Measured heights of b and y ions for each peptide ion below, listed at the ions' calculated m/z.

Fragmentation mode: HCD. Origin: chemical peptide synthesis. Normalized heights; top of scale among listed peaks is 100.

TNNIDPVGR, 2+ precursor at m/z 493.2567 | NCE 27
175.119 6 y1
214.634 2 y4^2
216.098 47 b2
232.140 7 y2
330.141 27 b3
385.711 1 y7^2
428.262 100 y4
442.733 2 y8^2
443.225 7 b4
543.289 77 y5
558.252 3 b5
656.373 31 y6
754.373 2 b7
770.416 61 y7
884.458 2 y8

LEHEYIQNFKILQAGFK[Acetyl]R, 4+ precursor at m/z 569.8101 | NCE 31
175.119 12 y1
243.134 2 b2
246.650 9 y3^2
275.161 8 y4^2
310.679 8 y5^2
336.653 2 b5^2
345.224 24 y2
380.193 11 b3
457.224 2 b7^2
492.293 36 y3
509.235 22 b4
514.246 4 b8^2
549.314 100 y4
551.840 11 y9^2
620.352 92 y5
625.374 8 y10^2
651.828 5 b10^2
672.299 60 b5
682.396 19 y11^2
708.370 29 b11^2
746.425 8 y12^2
748.410 19 y6
764.912 16 b12^2
785.383 33 b6
828.941 4 b13^2
861.494 23 y7
913.441 10 b7
974.578 14 y8
1027.484 9 b8
1102.673 2 y9
1174.553 16 b9

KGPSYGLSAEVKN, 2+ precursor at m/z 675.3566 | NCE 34
133.061 26 y1
186.124 9 b2
261.156 79 y2
352.192 6 b7^2
360.224 18 y3
370.208 6 b4
489.267 6 y4
533.272 9 b5
582.798 6 y11^2
590.293 6 b6
647.336 9 y6
703.377 21 b7
790.409 15 b8
817.441 6 y8
861.446 38 b9
980.505 6 y9
990.489 100 b10
1067.537 6 y10
1089.557 65 b11
1164.589 6 y11
1221.611 9 y12

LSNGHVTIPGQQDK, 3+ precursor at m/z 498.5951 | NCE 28
147.113 22 y1
201.123 11 b2
262.140 3 y2
304.661 2 b6^2
336.669 100 y6^2
355.185 9 b7^2
372.188 1 b4
390.198 4 y3
411.727 1 b8^2
493.269 6 y9^2
509.247 8 b5
518.257 4 y4
561.799 5 y10^2
575.278 21 y5
590.309 4 y11^2
608.315 6 b6
647.331 14 y12^2
672.331 98 y6
690.847 36 y13^2
709.363 32 b7
785.415 5 y7
822.447 11 b8
886.463 8 y8
985.531 3 y9

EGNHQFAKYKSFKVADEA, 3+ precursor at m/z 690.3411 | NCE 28
187.071 21 b2
219.098 23 y2
301.114 7 b3
334.124 16 y3
405.162 14 y4
438.173 21 b4
456.720 14 b8^2
497.764 23 y9^2
504.230 9 y5
538.251 46 b9^2
566.232 30 b5
579.295 56 y10^2
602.299 82 b10^2
632.325 19 y6
643.343 28 y11^2
645.815 32 b11^2
678.862 12 y12^2
713.300 23 b6
719.349 12 b12^2
752.396 39 y13^2
779.393 23 y7
783.397 28 b13^2
784.337 39 b7
816.425 40 y14^2
832.931 39 b14^2
866.425 100 y8
868.449 56 b15^2
884.954 47 y15^2
912.432 25 b8
925.963 49 b16^2
990.484 19 b17^2
994.520 35 y9
1157.584 25 y10

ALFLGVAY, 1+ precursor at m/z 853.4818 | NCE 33
182.081 5 y1
185.128 32 b2
253.118 23 y2
332.197 100 b3
409.208 2 y4
445.281 9 b4
502.302 51 b5
522.292 4 y5
601.371 17 b6
672.408 4 b7

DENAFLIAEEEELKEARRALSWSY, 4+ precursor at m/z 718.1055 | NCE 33
182.081 8 y1
245.077 63 b2
269.113 4 y2
359.120 35 b3
430.157 23 b4
555.296 8 y9^2
577.225 4 b5
619.817 2 y10^2
622.983 2 y15^3
665.997 2 y16^3
683.865 2 y11^2
689.676 13 y17^3
727.371 14 y18^3
740.407 6 y12^2
765.066 5 y19^3
804.928 8 y13^2
814.088 2 y20^3
837.767 1 y21^3
869.450 12 y14^2
933.971 19 y15^2
998.492 33 y16^2
1034.011 100 y17^2
1090.553 54 y18^2
1109.585 1 y9
1147.095 23 y19^2
1220.629 6 y20^2

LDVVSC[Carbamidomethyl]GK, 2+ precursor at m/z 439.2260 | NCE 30
147.113 4 y1
204.134 13 y2
229.118 56 b2
325.171 2 y6^2
328.187 14 b3
364.165 25 y3
451.197 100 y4
550.265 86 y5
649.334 91 y6
764.361 76 y7

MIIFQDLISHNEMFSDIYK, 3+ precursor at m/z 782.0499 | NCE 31
147.113 27 y1
245.132 100 b2
310.176 47 y2
358.216 16 b3
423.260 10 y3
538.287 8 y4
625.319 13 y5
642.290 8 y10^2
742.348 17 y12^2
772.388 12 y6
798.890 13 y13^2
856.403 18 y14^2
903.428 12 y7
920.433 13 y15^2
993.967 34 y16^2
1032.471 8 y8
1050.509 30 y17^2
1146.514 18 y9
1283.573 17 y10
1370.604 36 y11
1483.689 11 y12

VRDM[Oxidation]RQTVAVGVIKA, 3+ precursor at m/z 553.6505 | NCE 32
218.150 33 y2
256.177 1 b2
331.234 5 y3
371.204 12 b3
537.280 5 b9^2
586.814 4 b10^2
615.325 44 b11^2
644.874 3 y12^2
664.859 100 b12^2
721.401 62 b13^2

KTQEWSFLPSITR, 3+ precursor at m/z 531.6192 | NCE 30
175.119 2 y1
276.167 1 y2
287.171 48 y5^2
343.713 3 y6^2
380.685 1 b6^2
389.251 4 y3
476.283 12 y4
487.251 2 b4
573.336 100 y5
673.330 2 b5
686.420 5 y6
760.362 10 b6
833.488 1 y7
907.431 27 b7
1020.515 6 b8

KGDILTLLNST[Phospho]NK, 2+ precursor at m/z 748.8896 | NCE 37
147.113 42 y1
186.124 25 b2
261.156 67 y2
301.151 100 b3
414.235 74 b4
527.319 53 b5
628.366 42 b6
643.245 11 y5
741.451 75 b7
756.329 14 y6
869.413 9 y7
968.578 70 b9
970.461 14 y8

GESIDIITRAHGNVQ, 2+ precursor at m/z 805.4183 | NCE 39
147.076 47 y1
187.071 32 b2
246.145 12 y2
274.103 100 b3
387.187 7 b4
502.214 24 b5
554.268 9 y5
597.317 3 b11^2
615.298 7 b6
625.305 6 y6
668.870 4 y12^2
781.406 7 y7
882.454 23 y8
985.531 11 b9
995.538 32 y9
1056.568 8 b10
1108.622 24 y10
1193.627 6 b11
1223.649 33 y11
1336.733 7 y12

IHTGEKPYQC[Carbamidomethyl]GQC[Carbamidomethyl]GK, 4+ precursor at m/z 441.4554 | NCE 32
147.113 47 y1
182.586 6 y3^2
204.134 39 y2
251.150 100 b2
352.198 14 b3
364.165 96 y3
382.208 8 b7^2
463.740 35 b8^2
492.223 17 y4
527.769 9 b9^2
538.262 15 b5
549.245 47 y5
709.276 17 y6